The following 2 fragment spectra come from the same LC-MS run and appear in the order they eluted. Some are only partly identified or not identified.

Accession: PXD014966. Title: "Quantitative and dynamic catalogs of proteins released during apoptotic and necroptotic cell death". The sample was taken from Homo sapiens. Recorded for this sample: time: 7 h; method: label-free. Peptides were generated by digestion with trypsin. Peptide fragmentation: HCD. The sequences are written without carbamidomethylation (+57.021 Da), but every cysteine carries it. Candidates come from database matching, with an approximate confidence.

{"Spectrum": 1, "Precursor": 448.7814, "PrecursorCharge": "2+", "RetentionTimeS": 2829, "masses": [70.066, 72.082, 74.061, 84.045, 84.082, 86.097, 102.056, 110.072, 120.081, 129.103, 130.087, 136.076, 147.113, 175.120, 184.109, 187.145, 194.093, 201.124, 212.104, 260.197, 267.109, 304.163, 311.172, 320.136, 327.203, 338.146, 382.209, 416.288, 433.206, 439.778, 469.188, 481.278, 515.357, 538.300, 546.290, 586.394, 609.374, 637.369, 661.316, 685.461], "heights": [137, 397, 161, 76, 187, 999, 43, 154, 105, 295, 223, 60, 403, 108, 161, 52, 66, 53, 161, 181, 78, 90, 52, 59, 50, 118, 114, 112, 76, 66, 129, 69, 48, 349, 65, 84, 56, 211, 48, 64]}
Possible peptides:
1. [-17.0265]-QAKNIVLK | 55%
Marked peaks: 86.097 immonium L/I, 147.113 y1, 72.082 immonium V, 538.300 b5, 129.103 y1-H2O, 130.087 y1-NH3, 637.369 b6, 84.082 immonium K-NH3, 260.197 y2, 586.394 y5, 84.045 a1, 439.778 precursor-H2O++, 609.374 a6, 311.172 b3, 327.203 internal NIV
Probable co-eluting peptide: HEAMITDLEER (3+, m/z 448.55): 175.120 y1, 267.109 b2, 304.163 y2, 338.146 b3, 433.206 y3, 469.188 b4, 546.290 y4, 661.316 y5

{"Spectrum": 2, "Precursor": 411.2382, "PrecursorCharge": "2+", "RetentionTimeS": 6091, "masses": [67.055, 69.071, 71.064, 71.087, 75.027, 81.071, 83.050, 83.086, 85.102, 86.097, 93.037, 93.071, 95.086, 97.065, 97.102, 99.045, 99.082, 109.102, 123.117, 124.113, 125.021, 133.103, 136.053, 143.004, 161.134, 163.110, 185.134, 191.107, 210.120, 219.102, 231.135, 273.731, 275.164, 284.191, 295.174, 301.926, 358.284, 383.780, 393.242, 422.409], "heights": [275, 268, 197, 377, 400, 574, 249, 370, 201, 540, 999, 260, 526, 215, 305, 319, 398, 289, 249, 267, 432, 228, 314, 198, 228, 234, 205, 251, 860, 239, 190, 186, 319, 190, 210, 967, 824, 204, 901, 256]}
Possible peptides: no confident match